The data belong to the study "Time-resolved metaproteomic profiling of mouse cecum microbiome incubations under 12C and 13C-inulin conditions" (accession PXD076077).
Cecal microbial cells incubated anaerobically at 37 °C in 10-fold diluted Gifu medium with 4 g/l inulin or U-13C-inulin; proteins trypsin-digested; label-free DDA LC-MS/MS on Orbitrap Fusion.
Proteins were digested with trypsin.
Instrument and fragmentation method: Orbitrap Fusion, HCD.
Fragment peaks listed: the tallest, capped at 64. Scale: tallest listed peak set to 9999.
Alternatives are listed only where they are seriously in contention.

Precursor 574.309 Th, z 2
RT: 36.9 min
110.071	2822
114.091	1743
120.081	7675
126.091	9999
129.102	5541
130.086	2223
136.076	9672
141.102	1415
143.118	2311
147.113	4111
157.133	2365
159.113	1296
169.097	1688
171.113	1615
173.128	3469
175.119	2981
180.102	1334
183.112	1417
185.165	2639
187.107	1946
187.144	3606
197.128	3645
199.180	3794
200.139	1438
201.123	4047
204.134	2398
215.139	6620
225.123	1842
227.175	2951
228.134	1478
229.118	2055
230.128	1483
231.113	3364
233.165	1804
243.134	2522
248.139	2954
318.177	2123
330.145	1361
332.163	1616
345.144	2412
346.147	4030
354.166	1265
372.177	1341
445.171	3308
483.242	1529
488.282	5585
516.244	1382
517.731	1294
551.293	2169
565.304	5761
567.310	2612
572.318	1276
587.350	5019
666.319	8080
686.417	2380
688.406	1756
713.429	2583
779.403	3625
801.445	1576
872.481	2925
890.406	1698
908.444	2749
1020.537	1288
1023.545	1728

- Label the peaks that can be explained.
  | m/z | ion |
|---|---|
| 147.113 | y1 |
| 204.134 | y2 |
| 318.177 | y3 |
| 488.282 | y5 |
| 587.350 | y6 |
| 686.417 | y7 |
| 801.445 | y8 |
| 872.481 | y9 |
| 129.102 | y1-H2O |
| 130.086 | y1-NH3 |
| 187.107 | y2-NH3 |
| 330.145 | b3-NH3 |
| 445.171 | b4-NH3 |
| 248.139 | a2 |
| 565.304 | precursor-H2O²⁺ |
| 120.081 | Imm-F |

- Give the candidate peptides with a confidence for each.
  QFADVVGLNGK
Match confidence: very strong, 99%